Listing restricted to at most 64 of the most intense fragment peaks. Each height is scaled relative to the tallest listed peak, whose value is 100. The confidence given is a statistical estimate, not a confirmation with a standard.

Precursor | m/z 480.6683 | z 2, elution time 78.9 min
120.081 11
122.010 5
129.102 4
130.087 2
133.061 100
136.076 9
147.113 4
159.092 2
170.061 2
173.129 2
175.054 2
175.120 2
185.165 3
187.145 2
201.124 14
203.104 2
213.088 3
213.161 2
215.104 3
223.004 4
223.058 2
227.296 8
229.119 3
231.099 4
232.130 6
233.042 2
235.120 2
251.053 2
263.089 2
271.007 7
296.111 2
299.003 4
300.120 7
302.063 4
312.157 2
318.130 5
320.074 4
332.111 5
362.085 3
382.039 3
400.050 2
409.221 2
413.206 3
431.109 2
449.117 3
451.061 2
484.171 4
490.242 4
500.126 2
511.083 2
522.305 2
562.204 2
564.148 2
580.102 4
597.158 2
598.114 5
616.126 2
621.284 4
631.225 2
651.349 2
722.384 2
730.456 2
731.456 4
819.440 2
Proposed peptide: C[+45.9877]C[+45.9877]TESLVN
Confidence: high, 95%
Also possible: none close
Modified residues: methylthio (MMTS) blocking on C1 and methylthio (MMTS) blocking on C2
Elemental formula: C35H61N9O14S4
Cleavages seen: 5 of 7
Observed mass: 959.322 Da
Order taken from the database: E4-S5
Fragment ions: 133.061 is y1+, 232.130 is y2+, 299.003 is b2+, 400.050 is b3+, 616.126 is b5+, 215.104 is y2-NH3+, 382.039 is b3-H2O+, 511.083 is b4-H2O+, 598.114 is b5-H2O+, 122.010 is a1+, 271.007 is a2+, 173.129 is internal SL-CO, 185.165 is internal LV-CO, 201.124 is internal SL, 203.104 is internal TE-CO, 213.088 is internal TE-H2O, 213.161 is internal LV, 223.058 is internal C[+45.9877]T-CO, 231.099 is internal TE, 233.042 is internal C[+45.9877]T-H2O, 251.053 is internal C[+45.9877]T, 300.120 is internal TES-H2O, 318.130 is internal TES

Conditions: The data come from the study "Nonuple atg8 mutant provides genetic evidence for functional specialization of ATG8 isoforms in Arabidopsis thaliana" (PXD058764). Organism: Arabidopsis thaliana. Sample details: strain: Col-0; material: seedlings, 7-day-old; extract: streptavidin pull-down of biotinylated proteins, on-bead trypsin digest. The protein sample was treated with trypsin for digestion. Instrument used: Orbitrap Exploris 480. Fragmentation used: HCD.